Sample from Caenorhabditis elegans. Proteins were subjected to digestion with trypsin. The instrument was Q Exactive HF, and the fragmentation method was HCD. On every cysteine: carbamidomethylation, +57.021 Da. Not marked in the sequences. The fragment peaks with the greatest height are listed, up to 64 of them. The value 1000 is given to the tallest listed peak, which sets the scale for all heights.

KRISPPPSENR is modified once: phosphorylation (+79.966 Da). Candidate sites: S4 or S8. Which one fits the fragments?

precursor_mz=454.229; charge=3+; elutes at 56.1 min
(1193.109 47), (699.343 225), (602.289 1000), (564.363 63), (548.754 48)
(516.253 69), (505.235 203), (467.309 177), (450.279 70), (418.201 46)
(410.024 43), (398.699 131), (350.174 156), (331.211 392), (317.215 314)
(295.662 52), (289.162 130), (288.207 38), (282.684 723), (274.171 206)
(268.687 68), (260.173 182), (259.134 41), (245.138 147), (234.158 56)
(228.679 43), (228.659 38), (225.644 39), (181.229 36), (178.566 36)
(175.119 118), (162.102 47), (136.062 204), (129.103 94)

For y(4) at 505.235, y(5) at 602.289 and y(6) at 699.343, S4 gives a match and placement on S8 gives none. The site turns out to be S4: KRIS(+79.97)PPPSENR.

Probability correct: 99%
Peaks accounted for:
* 175.12 = y(1)
* 234.16 = b(4)-98^2
* 282.68 = b(5)-98^2
* 289.16 = y(2)
* 331.21 = b(6)-98^2
* 350.17 = y(6)^2
* 398.70 = y(7)^2
* 418.20 = y(3)
* 467.31 = b(4)-98
* 505.24 = y(4)
* 564.36 = b(5)-98
* 602.29 = y(5)
* 699.34 = y(6)